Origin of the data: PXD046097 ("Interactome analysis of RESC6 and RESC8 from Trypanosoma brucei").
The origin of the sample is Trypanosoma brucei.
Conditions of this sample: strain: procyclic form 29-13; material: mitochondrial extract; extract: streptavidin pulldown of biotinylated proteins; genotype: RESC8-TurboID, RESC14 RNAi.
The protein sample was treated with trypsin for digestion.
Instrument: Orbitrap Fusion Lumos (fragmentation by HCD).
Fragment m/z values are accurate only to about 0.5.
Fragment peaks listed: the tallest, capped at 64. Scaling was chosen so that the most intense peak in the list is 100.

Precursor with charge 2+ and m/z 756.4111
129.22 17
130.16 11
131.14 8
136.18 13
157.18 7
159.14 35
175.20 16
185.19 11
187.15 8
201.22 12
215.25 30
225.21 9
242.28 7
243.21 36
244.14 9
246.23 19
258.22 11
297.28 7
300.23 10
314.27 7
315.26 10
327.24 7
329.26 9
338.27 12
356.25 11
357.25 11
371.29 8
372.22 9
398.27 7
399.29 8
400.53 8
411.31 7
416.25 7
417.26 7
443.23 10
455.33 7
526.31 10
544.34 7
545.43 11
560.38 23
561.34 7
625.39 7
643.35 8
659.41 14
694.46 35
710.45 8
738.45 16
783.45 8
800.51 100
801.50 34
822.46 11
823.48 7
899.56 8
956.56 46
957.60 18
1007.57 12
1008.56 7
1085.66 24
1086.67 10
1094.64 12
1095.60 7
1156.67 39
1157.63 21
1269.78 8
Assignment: ELIAEGVPLNTEAR 99%
Elemental formula: C65H110N18O23
Bond coverage: 8 of 13
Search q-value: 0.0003
Protein match: Acyl-CoA oxidase C-terminal domain-containing protein (30M24.70, Q586U0)
Protein positions: 198-211
Labelled peaks:
175.20 → y1
246.23 → y2
800.51 → y7
899.56 → y8
956.56 → y9
1085.66 → y10
1156.67 → y11
1269.78 → y12
243.21 → b2
356.25 → b3
157.18 → y1-18
357.25 → y3-18
783.45 → y7-17
225.21 → b2-18
338.27 → b3-18
694.46 → b7-18
215.25 → a2
399.29 → a4
801.50 → y7 M+1
957.60 → y9 M+1
1086.67 → y10 M+1
1157.63 → y11 M+1